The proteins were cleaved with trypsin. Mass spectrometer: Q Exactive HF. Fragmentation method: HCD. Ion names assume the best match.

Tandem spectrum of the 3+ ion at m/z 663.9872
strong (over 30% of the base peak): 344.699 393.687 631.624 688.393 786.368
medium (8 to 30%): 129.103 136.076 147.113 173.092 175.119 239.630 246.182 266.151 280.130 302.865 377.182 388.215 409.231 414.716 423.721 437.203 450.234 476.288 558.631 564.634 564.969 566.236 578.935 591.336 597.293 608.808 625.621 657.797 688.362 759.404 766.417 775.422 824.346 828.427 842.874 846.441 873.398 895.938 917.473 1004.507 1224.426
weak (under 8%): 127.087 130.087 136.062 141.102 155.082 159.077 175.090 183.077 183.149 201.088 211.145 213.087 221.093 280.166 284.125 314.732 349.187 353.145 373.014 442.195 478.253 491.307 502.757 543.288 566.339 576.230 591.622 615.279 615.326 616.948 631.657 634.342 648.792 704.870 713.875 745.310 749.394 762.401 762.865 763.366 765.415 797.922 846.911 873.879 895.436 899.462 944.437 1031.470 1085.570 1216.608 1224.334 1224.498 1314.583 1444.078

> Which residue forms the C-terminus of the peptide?
Arginine, written R.

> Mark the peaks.
786.37 y6, 688.39 y6-H3PO4, 344.70 y6-H3PO4^2, 393.69 y6^2, 476.29 int(PPAPL), 266.15 int(APP), 173.09 a2, 608.81 y12-H3PO4^2, 873.40 y7, 846.44 y17-H3PO4^2, 280.13 b3-H2O, 409.23 y3, 775.42 y7-H3PO4, 388.22 y7-H3PO4^2, 895.94 y17^2 13C, 239.63 y4-H3PO4^2, 437.20 y7^2, 657.80 y12^2, 175.12 y1, 377.18 b4-H2O, 597.29 y17^3, 591.34 y5-H3PO4, 1314.58 y12, 648.79 y12-H2O^2, 797.92 y16-H3PO4^2, 763.37 y14^2 13C, 846.91 y16^2, 478.25 y4-H3PO4, 895.44 y17^2, 762.87 y14^2, 1216.61 y12-H3PO4, 944.44 y8, 713.88 y14-H3PO4^2, 576.23 y4, 284.13 int(PDA), 183.08 b2-H2O, 1031.47 y9, 201.09 b2, 749.39 y15-H3PO4^2, 442.20 int(PDASA)

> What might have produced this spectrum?
EAPPAPLPDASASPLS(+79.97)PHR
Certainty: very strong, 99%